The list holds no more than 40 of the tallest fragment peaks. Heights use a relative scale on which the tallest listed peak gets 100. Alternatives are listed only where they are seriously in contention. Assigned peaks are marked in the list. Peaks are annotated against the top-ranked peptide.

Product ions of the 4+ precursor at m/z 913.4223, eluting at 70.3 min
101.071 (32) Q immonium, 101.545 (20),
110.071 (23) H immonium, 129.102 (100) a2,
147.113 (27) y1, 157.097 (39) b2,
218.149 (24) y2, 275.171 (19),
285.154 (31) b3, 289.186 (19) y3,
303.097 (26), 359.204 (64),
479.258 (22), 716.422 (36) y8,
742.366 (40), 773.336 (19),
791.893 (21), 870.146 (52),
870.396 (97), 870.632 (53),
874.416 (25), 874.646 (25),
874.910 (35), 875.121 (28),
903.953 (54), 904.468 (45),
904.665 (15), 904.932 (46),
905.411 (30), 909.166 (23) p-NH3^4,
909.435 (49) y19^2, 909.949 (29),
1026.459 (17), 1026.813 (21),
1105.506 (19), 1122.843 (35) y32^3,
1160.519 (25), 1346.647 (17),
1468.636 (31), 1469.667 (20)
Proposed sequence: GVQC[Carbamidomethyl]EEEEEEKKDSGVASTEDSSSSHITAAAIAAK
Assignment confidence: 0.60
Other contenders: something unlisted - 0.40
Precursor neutral mass: 3649.660 Da

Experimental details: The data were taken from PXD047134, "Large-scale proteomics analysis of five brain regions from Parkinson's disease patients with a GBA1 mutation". The biological material was derived from Homo sapiens. Digestion of the proteins employed trypsin. The instrument in this experiment was Q Exactive HF; ions were fragmented by HCD.